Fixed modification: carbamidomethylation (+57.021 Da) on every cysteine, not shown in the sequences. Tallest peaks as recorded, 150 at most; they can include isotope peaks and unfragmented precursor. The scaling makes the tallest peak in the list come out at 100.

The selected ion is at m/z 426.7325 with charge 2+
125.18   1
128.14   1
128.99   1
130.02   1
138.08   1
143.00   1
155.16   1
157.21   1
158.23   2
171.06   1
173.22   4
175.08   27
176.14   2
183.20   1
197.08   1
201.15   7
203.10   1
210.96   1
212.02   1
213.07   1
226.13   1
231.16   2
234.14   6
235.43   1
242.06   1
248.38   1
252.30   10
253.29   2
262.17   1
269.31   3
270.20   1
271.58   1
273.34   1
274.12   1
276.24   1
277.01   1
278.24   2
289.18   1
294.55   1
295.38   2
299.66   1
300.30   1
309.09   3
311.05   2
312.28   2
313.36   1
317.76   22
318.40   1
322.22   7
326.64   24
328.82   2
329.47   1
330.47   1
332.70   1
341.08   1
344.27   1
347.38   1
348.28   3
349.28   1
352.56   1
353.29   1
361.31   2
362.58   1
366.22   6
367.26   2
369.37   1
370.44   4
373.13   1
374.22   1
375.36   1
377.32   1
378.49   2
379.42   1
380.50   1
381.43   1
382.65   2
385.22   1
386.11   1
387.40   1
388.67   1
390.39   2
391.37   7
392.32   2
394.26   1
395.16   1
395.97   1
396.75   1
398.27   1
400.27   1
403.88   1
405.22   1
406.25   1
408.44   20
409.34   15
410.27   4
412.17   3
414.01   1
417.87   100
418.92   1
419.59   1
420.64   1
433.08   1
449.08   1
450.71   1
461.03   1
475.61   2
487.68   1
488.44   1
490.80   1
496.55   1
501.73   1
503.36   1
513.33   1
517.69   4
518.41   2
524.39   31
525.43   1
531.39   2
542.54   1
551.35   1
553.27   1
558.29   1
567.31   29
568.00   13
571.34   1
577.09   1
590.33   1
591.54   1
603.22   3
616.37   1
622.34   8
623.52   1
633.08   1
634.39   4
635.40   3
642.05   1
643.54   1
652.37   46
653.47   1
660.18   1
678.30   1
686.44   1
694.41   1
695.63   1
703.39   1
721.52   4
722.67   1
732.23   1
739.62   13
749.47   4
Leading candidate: LSQTTFR
Estimated confidence: probable, 95%
Molecular formula: C37H61N11O12
Monoisotopic mass: 851.4501 Da
Mass error: +0.4 ppm
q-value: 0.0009
Neutral mass: 851.450 Da
Stretches of unproven order: L1-S2
Marked peaks: 173.22 is a2, 175.08 is y1, 201.15 is b2, 317.76 is y5-H2O++, 322.22 is y2, 326.64 is y5++, 412.17 is b4-H2O, 417.87 is precursor-H2O++, 524.39 is y4, 525.43 is y4 iso1, 634.39 is y5-H2O, 652.37 is y5, 653.47 is y5 iso1

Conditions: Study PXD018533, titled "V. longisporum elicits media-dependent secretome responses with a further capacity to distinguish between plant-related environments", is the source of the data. Derived from Verticillium longisporum. Recorded for this sample: strain: Vl43; material: culture supernatant (exoproteome); medium: simulated xylem medium; time: 4 days in test medium after 4 days pre-culture. Enzyme: trypsin. Instrument: LTQ Orbitrap Velos, CID. The fragment scans are low resolution (about ±0.5 m/z).